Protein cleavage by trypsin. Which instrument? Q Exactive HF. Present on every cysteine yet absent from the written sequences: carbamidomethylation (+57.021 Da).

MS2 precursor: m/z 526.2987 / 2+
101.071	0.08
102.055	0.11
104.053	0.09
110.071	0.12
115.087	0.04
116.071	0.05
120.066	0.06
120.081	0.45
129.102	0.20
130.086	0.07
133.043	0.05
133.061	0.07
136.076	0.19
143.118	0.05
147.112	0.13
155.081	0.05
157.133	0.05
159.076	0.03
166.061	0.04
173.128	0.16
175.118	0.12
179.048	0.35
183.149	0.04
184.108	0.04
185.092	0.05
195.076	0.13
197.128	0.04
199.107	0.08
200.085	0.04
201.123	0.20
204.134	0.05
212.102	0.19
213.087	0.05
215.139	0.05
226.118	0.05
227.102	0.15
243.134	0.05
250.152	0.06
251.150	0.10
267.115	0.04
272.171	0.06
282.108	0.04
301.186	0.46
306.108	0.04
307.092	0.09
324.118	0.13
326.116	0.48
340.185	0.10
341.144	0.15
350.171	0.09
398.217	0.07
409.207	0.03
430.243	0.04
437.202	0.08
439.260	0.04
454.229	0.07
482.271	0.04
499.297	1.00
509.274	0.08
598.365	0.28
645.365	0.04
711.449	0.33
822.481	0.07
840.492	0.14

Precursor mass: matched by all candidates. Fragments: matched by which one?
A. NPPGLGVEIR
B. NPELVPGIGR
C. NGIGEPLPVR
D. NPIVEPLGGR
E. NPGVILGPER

Candidate B: NPELVPGIGR.

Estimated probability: 99%
Peak annotations: {"499.297": "y5", "711.449": "y7", "598.365": "y6", "212.102": "b2", "341.144": "b3", "840.492": "y8", "195.076": "b2-NH3", "324.118": "b3-NH3", "175.118": "y1", "102.055": "immonium E", "340.185": "internal PEL", "437.202": "b4-NH3", "822.481": "y8-H2O", "454.229": "b4", "250.152": "y5^2", "482.271": "y5-NH3", "184.108": "a2"}